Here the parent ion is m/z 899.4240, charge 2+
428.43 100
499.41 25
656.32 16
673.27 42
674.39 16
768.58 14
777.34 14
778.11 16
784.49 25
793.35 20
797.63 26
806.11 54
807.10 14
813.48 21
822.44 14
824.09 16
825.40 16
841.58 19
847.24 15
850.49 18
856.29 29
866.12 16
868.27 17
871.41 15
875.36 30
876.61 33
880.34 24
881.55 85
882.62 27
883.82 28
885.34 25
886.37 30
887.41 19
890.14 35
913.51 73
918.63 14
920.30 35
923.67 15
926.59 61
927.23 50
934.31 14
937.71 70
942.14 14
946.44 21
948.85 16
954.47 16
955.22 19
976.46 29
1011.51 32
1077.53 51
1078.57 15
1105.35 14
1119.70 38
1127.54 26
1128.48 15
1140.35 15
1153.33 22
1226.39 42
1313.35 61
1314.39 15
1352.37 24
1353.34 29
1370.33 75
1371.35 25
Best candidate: VISNASC(mmts)TTNC(mmts)LAPLAK
Match confidence: 99%
Modified residues: methylthio (MMTS) blocking on C7 and methylthio (MMTS) blocking on C11
Monoisotopic mass: 1796.8293 Da
Cleavages seen: 8 of 16
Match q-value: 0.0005
Protein: Glyceraldehyde-3-phosphate dehydrogenase (BEMITA_LOCUS8177, M9V879)
Position in protein: 143-159
Measured neutral mass: 1796.833 Da
Ion assignments: 428.43: y4; 499.41: y5; 875.36: y8; 976.46: y9; 1077.53: y10; 1226.39: y11; 1313.35: y12; 793.35: y15++; 822.44: b8; 1370.33: b13; 1352.37: b13-H2O; 890.14: precursor-H2O++; 1078.57: y10 iso1; 1314.39: y12 iso1; 1371.35: b13 iso1

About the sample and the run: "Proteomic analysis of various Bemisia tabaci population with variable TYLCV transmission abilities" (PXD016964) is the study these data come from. The material is from Bemisia tabaci. Recorded for this sample: material: whole adult insects; medium: cotton seedlings. Protein digestion was performed with trypsin. Measurements were performed with LTQ Orbitrap Velos as the instrument. MS2 resolution: low (0.5 m/z tolerance).